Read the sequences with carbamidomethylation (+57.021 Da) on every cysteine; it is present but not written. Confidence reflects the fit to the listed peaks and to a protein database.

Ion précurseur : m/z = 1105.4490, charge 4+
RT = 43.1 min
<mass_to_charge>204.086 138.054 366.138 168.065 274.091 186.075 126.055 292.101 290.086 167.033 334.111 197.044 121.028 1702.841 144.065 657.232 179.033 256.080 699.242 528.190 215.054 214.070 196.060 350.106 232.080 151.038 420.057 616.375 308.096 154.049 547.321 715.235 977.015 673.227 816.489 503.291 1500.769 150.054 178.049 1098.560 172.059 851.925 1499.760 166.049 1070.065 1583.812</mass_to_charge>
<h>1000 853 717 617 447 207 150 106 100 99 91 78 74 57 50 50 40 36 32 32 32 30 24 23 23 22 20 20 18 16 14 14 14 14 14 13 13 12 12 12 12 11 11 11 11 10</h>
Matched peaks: 503.291 [y4+]; 616.375 [y5+ +L]; 816.489 [y7+ +SI]; 138.054 [HexNAc fragment]; 144.065 [HexNAc fragment]; 168.065 [HexNAc-2H2O]; 186.075 [HexNAc-H2O]; 204.086 [HexNAc]; 274.091 [NeuAc-H2O]; 290.086 [NeuGc-H2O]; 292.101 [NeuAc]; 308.096 [NeuGc]; 366.138 [HexHexNAc]; 528.190 [Hex2HexNAc]; 657.232 [HexHexNAcNeuAc]; 851.925 [Y1++]; 1499.760 [Y0+]; 1702.841 [Y1+]; 1500.769 [Y0+ 13C]
First choice: CVYN[Glycan:HexNAc6Hex5NeuAc2NeuGc1]FSILTVQR isolated at M+1
Confidence: fairly confident
Chemical formula: C178H285N27O99S | Calculated monoisotopic mass: 4416.7818 Da | Bonds covered: 3 of 11

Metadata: The sample originates from Equus caballus. Experimental condition: material: pregnant mare serum gonadotropin product; product: company A. Digestion of the proteins employed trypsin. For these measurements the instrument was Q Exactive.